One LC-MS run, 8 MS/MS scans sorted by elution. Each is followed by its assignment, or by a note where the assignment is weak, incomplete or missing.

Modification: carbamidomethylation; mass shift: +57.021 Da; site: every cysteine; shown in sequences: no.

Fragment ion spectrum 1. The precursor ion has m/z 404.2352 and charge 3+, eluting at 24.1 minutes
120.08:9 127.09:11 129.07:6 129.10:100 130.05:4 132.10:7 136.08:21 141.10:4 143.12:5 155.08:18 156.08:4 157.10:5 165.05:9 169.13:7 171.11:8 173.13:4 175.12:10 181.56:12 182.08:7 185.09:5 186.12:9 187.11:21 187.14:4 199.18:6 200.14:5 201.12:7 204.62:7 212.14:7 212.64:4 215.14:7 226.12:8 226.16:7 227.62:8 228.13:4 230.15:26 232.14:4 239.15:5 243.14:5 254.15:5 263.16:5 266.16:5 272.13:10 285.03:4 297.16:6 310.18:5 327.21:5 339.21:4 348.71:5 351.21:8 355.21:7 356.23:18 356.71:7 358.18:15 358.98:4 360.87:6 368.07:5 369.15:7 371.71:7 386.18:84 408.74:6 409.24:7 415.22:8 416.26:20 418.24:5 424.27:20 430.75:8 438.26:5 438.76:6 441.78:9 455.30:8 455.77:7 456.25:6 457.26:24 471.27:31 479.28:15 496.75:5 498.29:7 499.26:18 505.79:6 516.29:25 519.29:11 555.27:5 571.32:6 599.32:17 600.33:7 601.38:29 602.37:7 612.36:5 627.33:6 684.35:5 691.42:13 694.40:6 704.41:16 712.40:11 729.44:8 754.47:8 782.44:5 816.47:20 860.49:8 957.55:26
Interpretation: VGPPGVGKTSVGR
Confidence: high
Error: +0.7 ppm | Intensity explained: 20% | Cleavages seen: 8 of 12 | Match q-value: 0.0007 | Cleavage: one end was not made by the enzyme
Assigned peaks: 129.10 [a2+]; 957.55 [y10+]; 704.41 [y7+]; 479.28 [y10++]; 519.29 [y5+]; 175.12 [y1+]; 430.75 [y9++]; 860.49 [y9+]; 226.16 [a3+]; 254.15 [b3+]; 418.24 [y4+]; 157.10 [b2+]; 232.14 [y2+]

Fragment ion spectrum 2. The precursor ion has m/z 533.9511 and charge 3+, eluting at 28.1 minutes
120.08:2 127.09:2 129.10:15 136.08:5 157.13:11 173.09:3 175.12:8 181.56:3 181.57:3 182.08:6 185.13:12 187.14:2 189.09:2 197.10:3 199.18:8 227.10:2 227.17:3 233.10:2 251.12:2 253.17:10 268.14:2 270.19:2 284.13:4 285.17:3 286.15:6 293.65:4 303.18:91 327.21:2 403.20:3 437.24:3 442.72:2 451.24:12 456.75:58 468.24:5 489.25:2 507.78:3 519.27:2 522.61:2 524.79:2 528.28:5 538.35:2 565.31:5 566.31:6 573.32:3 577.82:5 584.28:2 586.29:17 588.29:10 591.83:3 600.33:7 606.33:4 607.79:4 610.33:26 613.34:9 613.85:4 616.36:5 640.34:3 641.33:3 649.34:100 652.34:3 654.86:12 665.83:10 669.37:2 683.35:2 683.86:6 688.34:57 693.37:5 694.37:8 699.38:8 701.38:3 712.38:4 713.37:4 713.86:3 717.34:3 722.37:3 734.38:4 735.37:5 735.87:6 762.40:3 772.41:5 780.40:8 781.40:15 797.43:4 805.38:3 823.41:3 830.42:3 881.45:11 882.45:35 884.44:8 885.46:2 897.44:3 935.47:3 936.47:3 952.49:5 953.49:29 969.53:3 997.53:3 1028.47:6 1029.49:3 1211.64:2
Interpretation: IRMTADGRLPADQR
Confidence: very high
Error: +0.2 ppm | Intensity explained: 52% | Cleavages seen: 9 of 13 | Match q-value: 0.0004 | Cleavage: one end was not made by the enzyme
Assigned peaks: 649.34 [b12++]; 303.18 [y2+]; 456.75 [y8++]; 688.34 [b6+]; 586.29 [y5+]; 451.24 [b8++]; 253.17 [b2-NH3+]; 665.83 [y12++]; 699.38 [y6+]; 175.12 [y1+]; 884.44 [b8-NH3+]; 286.15 [y2-NH3+]; 528.28 [parent-NH3+++]; 735.37 [y13-NH3++]; 284.13 [internal-PAD]; 713.37 [b13++]; 293.65 [y5++]; 507.78 [b9++]; 285.17 [y2-H2O+]; 997.53 [b9-NH3+]; 573.32 [b5+]; 640.34 [b12-H2O++]; 591.83 [b11++]; 173.09 [internal-TA]; 489.25 [y4+]; 270.19 [b2+]; 233.10 [internal-MT]; 127.09 [b2-NH3++]; 442.72 [b8-NH3++]; 327.21 [internal-GRL]

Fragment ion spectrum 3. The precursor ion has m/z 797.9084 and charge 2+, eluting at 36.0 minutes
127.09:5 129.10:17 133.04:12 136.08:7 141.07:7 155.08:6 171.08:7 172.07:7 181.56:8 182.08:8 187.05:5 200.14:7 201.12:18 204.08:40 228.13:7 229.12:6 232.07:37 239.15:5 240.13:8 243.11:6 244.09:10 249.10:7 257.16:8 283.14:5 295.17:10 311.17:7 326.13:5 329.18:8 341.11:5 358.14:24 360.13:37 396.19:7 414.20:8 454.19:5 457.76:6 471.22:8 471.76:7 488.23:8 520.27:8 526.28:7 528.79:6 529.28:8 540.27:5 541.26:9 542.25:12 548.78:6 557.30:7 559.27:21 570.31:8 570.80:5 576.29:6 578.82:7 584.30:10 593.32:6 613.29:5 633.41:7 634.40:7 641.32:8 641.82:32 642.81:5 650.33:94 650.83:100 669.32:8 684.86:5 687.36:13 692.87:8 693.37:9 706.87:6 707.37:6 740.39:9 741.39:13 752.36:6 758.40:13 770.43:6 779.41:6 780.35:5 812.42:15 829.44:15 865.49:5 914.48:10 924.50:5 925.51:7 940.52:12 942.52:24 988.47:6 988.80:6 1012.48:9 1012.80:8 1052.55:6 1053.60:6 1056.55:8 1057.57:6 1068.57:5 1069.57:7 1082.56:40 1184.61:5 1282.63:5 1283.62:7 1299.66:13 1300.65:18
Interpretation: CAQKAKAALNGADIY as its M+1 isotope
Confidence: very high
Intensity explained: 61% | Cleavages seen: 13 of 14 | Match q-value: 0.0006
Assigned peaks: 650.83 [b13++ isotope]; 650.33 [b13++]; 204.08 [a2+]; 360.13 [b3+]; 232.07 [b2+]; 641.82 [b13-NH3++]; 358.14 [internal-NGAD]; 942.52 [b9+]; 559.27 [b5+]; 201.12 [internal-DI-CO]; 829.44 [b8+]; 741.39 [b7-H2O+ isotope]; 687.36 [b6+]; 1299.66 [b13+]; 758.40 [b7+]; 133.04 [a1+]; 542.25 [b5-H2O+ isotope]; 295.17 [y2+]; 584.30 [b12-NH3++]; 244.09 [internal-GAD]; 740.39 [b7-H2O+]; 541.26 [b5-H2O+]; 1056.55 [b10+]; 641.32 [b13-H2O++]; 182.08 [y1+]; 257.16 [internal-QK]; 520.27 [b10-NH3++]; 488.23 [b4+]; 228.13 [internal-LN]; 557.30 [b11++]; 471.76 [b9++]; 172.07 [internal-NG]; 136.08 [imm. Y]; 200.14 [internal-KA]; 528.79 [b10++]; 707.37 [b14++ isotope]; 243.11 [internal-NGA]; 548.78 [b11-NH3++]; 706.87 [b14++]; 229.12 [internal-DI]; 1282.63 [b13-NH3+]; 1184.61 [b12+]

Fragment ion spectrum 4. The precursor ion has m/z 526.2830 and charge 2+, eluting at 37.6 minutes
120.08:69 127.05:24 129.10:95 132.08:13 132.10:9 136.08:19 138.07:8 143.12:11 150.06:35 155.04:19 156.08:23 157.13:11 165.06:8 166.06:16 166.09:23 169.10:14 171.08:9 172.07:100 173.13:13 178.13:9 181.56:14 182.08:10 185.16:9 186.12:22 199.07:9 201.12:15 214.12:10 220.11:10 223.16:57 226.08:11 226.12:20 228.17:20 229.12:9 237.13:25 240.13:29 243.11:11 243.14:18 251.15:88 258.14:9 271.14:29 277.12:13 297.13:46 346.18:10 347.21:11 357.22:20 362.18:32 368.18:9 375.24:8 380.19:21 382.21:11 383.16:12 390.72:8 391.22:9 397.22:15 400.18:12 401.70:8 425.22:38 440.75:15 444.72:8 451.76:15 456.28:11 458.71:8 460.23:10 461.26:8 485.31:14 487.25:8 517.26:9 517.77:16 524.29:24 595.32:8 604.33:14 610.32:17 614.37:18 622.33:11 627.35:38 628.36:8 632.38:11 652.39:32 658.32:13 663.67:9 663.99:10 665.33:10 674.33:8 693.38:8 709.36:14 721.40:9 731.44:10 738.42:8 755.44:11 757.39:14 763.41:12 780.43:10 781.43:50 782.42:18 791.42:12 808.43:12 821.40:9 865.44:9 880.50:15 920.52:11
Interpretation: GNVEKVKFM
Confidence: very high
Error: -1.7 ppm | Intensity explained: 38% | Cleavages seen: 7 of 8 | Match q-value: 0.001 | Cleavage: one end was not made by the enzyme
Assigned peaks: 172.07 [b2+]; 120.08 [imm. F]; 781.43 [y6+]; 297.13 [y2+]; 627.35 [b6+]; 425.22 [y3+]; 150.06 [y1+]; 652.39 [y5+]; 271.14 [b3+]; 524.29 [y4+]; 357.22 [internal-VEK]; 155.04 [b2-NH3+]; 243.14 [a3+]; 610.32 [b6-NH3+]; 517.77 [parent-NH3++]; 440.75 [y7++]; 880.50 [y7+]; 451.76 [b8++]; 400.18 [b4+]; 383.16 [b4-NH3+]; 763.41 [y6-H2O+]; 755.44 [b7+]; 456.28 [internal-VEKV]; 382.21 [y6-H2O++]; 391.22 [y6++]; 738.42 [b7-NH3+]; 375.24 [internal-VKF]

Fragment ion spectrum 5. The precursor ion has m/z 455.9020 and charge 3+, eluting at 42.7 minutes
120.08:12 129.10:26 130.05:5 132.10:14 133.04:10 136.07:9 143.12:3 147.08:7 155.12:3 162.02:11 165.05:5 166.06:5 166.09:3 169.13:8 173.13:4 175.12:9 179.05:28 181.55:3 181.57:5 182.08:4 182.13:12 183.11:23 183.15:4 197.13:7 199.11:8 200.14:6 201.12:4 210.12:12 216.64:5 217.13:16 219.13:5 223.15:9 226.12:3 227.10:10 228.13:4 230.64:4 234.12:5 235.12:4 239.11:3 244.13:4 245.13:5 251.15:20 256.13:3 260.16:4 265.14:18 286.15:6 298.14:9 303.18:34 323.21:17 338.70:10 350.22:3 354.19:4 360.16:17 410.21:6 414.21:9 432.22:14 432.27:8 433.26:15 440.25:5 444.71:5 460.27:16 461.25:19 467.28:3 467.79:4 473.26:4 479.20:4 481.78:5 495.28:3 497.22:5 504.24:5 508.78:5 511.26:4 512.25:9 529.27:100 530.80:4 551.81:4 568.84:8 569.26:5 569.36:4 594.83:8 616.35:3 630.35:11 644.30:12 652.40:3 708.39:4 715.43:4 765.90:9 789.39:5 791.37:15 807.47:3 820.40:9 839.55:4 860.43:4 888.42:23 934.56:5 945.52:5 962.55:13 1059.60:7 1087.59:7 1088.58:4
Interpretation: QVLHPFDPEQR
Confidence: very high
Error: +0.3 ppm | Intensity explained: 52% | Cleavages seen: 8 of 10 | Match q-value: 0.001 | Cleavage: one end was not made by the enzyme
Assigned peaks: 529.27 [y4+]; 303.18 [y2+]; 888.42 [y7+]; 251.15 [internal-LH]; 461.25 [b4-NH3+]; 265.14 [y4++]; 323.21 [b3-H2O+]; 360.16 [internal-PFD]; 460.27 [b4-H2O+]; 217.13 [internal-PF-CO]; 791.37 [y6+]; 432.22 [y3+]; 120.08 [imm. F]; 210.12 [b2-H2O+]; 644.30 [y5+]; 227.10 [internal-PE]; 175.12 [y1+]; 414.21 [y3-H2O+]; 223.15 [internal-LH-CO]; 820.40 [b7-NH3+]; 512.25 [y4-NH3+]; 199.11 [internal-PE-CO]; 200.14 [a2+]; 410.21 [b7-H2O++]; 286.15 [y2-NH3+]; 497.22 [internal-HPFD]; 504.24 [y8-H2O++]; 444.71 [y7++]; 245.13 [internal-PF]; 235.12 [internal-HP]; 511.26 [y4-H2O+]; 228.13 [b2+]; 230.64 [b4-H2O++]; 350.22 [internal-VLH]; 256.13 [y4-H2O++]

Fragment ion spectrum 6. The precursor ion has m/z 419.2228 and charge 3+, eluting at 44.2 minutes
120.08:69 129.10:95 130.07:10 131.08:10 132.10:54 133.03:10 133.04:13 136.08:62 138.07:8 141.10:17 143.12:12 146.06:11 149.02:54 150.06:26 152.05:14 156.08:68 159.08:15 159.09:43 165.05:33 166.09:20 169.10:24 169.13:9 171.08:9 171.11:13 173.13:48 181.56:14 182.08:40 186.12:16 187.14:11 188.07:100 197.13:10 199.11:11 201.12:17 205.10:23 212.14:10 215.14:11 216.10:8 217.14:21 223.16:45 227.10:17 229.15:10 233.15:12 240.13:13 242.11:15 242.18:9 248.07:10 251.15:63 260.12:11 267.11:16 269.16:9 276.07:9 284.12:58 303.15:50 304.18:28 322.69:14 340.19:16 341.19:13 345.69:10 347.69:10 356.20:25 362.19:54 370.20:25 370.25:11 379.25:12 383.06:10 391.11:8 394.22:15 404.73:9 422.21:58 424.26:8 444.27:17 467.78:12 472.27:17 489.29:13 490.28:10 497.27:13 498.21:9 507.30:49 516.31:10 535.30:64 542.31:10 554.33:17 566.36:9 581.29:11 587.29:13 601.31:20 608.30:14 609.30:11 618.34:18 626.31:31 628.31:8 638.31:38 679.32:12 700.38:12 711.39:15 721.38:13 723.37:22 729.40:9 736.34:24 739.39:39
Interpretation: KLHSCLPADTL as its M+1 isotope
Confidence: high
Intensity explained: 11% | Cleavages seen: 6 of 10 | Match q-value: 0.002
Assigned peaks: 132.10 [y1+]; 739.39 [b6+]; 626.31 [b5+]; 370.20 [b6++]; 711.39 [a6+]; 608.30 [b5-H2O+]; 721.38 [b6-H2O+]; 133.04 [imm. C(cam)]; 233.15 [y2+]; 379.25 [b3+]; 215.14 [y2-H2O+]; 242.18 [b2+]

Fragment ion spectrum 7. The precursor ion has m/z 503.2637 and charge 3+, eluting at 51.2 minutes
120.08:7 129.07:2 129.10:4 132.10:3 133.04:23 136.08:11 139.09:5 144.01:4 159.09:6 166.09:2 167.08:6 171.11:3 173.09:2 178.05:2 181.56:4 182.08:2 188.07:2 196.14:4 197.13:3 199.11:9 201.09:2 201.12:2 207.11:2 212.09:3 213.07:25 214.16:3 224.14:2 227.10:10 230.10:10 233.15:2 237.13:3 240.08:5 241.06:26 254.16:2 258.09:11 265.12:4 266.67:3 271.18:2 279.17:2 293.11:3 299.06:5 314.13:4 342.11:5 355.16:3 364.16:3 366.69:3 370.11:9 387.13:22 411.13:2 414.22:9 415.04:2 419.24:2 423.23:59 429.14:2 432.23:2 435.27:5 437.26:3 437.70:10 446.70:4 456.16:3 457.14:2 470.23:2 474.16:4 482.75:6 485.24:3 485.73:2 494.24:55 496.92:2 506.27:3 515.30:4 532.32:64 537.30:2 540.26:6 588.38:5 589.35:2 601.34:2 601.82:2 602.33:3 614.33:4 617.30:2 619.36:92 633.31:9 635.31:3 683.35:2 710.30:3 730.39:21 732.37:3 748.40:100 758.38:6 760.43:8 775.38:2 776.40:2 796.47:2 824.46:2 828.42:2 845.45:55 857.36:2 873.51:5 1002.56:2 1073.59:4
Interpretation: AAYEAELGDARKTL
Confidence: high
Error: +1.0 ppm | Intensity explained: 5% | Cleavages seen: 9 of 13 | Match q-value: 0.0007 | Cleavage: one end was not made by the enzyme
Assigned peaks: 136.08 [imm. Y]; 760.43 [y7+]; 588.38 [y5+]; 873.51 [y8+]; 1073.59 [y10+]; 437.26 [y8++]; 132.10 [y1+]; 537.30 [y10++]; 1002.56 [y9+]; 233.15 [y2+]; 683.35 [y12++]; 601.82 [y11++]

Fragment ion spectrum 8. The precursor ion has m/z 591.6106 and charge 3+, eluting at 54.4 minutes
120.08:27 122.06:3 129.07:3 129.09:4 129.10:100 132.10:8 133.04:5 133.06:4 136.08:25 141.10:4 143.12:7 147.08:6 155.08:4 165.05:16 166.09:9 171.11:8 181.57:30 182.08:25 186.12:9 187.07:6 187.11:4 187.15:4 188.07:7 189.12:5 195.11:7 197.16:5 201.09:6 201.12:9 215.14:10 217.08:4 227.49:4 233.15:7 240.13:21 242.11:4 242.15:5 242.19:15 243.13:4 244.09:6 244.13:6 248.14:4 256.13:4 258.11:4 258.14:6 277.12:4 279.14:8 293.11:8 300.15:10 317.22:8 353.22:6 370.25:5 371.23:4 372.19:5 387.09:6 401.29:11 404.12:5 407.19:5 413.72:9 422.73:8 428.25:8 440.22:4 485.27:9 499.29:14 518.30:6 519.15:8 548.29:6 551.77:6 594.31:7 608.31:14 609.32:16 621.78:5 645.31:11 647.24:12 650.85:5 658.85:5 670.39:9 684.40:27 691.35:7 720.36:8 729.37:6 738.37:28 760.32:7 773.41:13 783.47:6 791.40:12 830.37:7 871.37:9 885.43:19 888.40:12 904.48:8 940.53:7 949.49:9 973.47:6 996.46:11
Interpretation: IKQN[Deamidated]CDQFEKLGEY
Confidence: moderate
Also possible: IKQ[Deamidated]NCDQFEKLGEY, very low
Assigned peaks for the leading candidate: 738.37 [y6+]; 120.08 [imm. F]; 136.08 [imm. Y]; 182.08 [y1+]; 885.43 [y7+]; 609.32 [y5+]; 242.19 [b2+]; 888.40 [b7+]; 645.31 [b5+]; 996.46 [y8-NH3+]; 300.15 [internal-LGE]; 871.37 [b7-NH3+]; 485.27 [b4+]; 720.36 [y6-H2O+]; 428.25 [internal-EKLG]; 519.15 [internal-QN[Deamidated]CD]; 293.11 [y2-H2O+]; 830.37 [y13++]; 760.32 [b6+]; 518.30 [internal-FEKL]; 353.22 [b3-NH3+]; 133.04 [imm. C(cam)]; 370.25 [b3+]; 372.19 [internal-KQN[Deamidated]]; 404.12 [internal-QN[Deamidated]C]; 371.23 [internal-EKL]

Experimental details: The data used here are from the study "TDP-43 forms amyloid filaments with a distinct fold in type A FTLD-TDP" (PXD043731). Species of origin: Homo sapiens. The peptides result from digestion with chymotrypsin. Fragment spectra were generated by HCD and measured on Orbitrap Eclipse.